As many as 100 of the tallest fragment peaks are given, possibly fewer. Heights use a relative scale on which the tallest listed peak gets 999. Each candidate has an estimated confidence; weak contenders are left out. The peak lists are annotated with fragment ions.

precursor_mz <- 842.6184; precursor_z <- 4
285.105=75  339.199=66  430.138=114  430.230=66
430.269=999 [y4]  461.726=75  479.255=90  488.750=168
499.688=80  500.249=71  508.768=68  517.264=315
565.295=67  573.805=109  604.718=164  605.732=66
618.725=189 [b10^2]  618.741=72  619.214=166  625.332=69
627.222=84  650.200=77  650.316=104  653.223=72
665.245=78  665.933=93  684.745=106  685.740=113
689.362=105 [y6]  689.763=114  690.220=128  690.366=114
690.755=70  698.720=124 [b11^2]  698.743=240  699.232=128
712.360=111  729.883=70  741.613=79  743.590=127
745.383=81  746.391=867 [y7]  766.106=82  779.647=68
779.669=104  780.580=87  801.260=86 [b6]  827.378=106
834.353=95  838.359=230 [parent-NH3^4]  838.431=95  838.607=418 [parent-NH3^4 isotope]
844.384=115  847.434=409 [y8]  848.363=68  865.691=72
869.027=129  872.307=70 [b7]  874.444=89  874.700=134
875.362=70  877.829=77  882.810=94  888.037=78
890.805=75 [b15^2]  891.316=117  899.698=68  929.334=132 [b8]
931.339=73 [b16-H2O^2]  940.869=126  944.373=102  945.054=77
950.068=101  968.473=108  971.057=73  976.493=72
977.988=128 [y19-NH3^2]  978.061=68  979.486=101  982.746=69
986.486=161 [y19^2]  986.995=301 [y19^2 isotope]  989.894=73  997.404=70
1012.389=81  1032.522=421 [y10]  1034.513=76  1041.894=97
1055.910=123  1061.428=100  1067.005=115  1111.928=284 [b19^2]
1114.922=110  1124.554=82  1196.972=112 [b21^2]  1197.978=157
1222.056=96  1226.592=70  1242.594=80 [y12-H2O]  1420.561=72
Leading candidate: C[Carbamidomethyl]EDHC[Carbamidomethyl]VAGC[Carbamidomethyl]FC[Carbamidomethyl]PEGTVLDDIGQTGC[Carbamidomethyl]VPVSK
Match probability: 0.90
Modified residues: carbamidomethylation on C1, carbamidomethylation on C5, carbamidomethylation on C9, carbamidomethylation on C11 and carbamidomethylation on C25
Elemental formula: C137H215N39O50S5
From protein: Mucin-5AC (MUC5AC, P98088)
Residues: 364-393
Taxon: Homo sapiens
Cleavage: one end was not made by the enzyme
Stretches of unproven order: C1-V6, C9-F10, P12-T15, V16-D19, C25-V26, P27-K30

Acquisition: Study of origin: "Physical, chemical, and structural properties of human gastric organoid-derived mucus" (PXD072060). Species in the dataset: Homo sapiens and Sus scrofa domesticus. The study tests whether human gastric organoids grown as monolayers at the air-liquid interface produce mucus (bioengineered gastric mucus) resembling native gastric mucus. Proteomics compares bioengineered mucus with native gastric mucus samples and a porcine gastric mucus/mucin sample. Proteolysis: trypsin. Instrument of acquisition: Bruker Daltonics timsTOF series.